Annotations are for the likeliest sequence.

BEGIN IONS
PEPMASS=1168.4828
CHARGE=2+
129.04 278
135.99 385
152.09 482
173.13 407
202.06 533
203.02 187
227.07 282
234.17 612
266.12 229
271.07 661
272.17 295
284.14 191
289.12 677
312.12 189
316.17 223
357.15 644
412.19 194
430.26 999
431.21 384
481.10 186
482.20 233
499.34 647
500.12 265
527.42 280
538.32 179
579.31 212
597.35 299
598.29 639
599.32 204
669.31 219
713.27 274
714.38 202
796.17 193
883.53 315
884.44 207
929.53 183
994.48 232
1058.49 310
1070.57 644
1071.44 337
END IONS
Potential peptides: no reliable match
Measured neutral mass: 2334.951 Da

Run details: Sample source (organism): Mus musculus. Instrument | Orbitrap Fusion Lumos. Fragment tolerance: 0.5 m/z.